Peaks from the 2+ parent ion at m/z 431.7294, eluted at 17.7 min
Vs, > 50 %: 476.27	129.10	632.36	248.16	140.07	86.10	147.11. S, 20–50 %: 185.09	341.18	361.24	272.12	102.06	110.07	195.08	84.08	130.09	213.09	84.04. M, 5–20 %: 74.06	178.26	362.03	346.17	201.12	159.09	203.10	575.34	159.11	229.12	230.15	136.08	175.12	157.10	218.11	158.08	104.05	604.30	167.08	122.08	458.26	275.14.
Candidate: ETGVDLTK (99%)
Mods: none; Chemical formula: C36H63N9O15; Monoisotopic mass: 861.4444 Da; Source protein: Stress-70 protein, mitochondrial (HSPA9, P38646); Protein's organism: Homo sapiens; Observed mass: 861.444 Da; Order taken from the database: E1-T2
Assignments: 74.06 [immonium T] | 84.04 [immonium E-H2O] | 84.08 [immonium K-NH3] | 86.10 [immonium L/I] | 102.06 [a1+] | 129.10 [y1-H2O+] | 130.09 [y1-NH3+] | 147.11 [y1+] | 157.10 [int. GV] | 201.12 [int. DL-CO] | 203.10 [a2+] | 213.09 [b2-H2O+] | 229.12 [int. DL] | 230.15 [y2-H2O+] | 248.16 [y2+] | 272.12 [int. GVD] | 361.24 [y3+] | 458.26 [y4-H2O+] | 476.27 [y4+] | 575.34 [y5+] | 632.36 [y6+]

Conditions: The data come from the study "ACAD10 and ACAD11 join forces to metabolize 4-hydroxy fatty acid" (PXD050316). The biological source of the sample is Homo sapiens. The sample: material: cell lysate affinity pull-down; extract: anti-HA pull-down. enzyme=trypsin. Instrument used: Orbitrap Fusion Lumos. Fragmentation used: HCD.